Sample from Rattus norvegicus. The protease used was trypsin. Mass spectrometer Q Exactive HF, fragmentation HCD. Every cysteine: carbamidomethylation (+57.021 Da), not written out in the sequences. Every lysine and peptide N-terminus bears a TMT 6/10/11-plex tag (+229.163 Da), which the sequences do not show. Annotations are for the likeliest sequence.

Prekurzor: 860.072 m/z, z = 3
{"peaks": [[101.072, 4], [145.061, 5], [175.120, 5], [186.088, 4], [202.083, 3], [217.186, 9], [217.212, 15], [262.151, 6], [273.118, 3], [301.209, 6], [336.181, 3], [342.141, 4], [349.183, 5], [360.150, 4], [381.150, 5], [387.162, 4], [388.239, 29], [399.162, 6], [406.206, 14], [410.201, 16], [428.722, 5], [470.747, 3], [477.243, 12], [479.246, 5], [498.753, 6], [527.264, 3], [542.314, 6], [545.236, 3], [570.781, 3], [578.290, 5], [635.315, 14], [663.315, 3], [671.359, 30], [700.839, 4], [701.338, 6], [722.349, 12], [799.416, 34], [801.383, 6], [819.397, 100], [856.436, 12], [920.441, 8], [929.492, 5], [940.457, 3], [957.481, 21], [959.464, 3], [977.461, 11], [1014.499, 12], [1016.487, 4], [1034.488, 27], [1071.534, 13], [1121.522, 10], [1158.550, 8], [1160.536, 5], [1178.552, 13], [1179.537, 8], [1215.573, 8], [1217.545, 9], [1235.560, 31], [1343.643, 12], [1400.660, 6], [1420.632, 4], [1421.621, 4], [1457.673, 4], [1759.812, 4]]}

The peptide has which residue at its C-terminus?
Arginine, i.e. R.

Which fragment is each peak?
819.397: y(9)
799.416: b(6)
1235.560: y(15)
671.359: b(5)
388.239: b(2)
1034.488: y(12)
957.481: b(8)
410.201: y(9)++
406.206: y(4)
635.315: y(7)
1178.552: y(14)
1071.534: b(10)
722.349: y(8)
1014.499: b(9)
856.436: b(7)
477.243: y(5)
1343.643: b(13)
977.461: y(11)
1121.522: y(13)
1217.545: y(15)-H2O
1158.550: b(11)
920.441: y(10)
1215.573: b(12)
301.209: b(1)
542.314: b(4)
262.151: y(2)
1400.660: b(14)
801.383: y(9)-H2O
145.061: int(GS)
175.120: y(1)
929.492: a(8)
1160.536: y(14)-H2O
578.290: y(6)
349.183: y(3)
1016.487: y(12)-H2O
1420.632: y(17)
101.072: imm Q
1457.673: b(15)
186.088: int(QG)
1759.812: b(19)
202.083: int(GGS)
940.457: b(8)-NH3
959.464: y(11)-H2O
273.118: int(SGQ)

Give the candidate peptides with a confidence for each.
* ASPGEQGTGGSGQGGSGGTPSGTAGSSR, probability 99%

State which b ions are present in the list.
b1, b2, b4, b5, b6, b7, b8, b9, b10, b11, b12, b13, b14, b15 and b19.

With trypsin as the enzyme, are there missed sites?
Count: 0.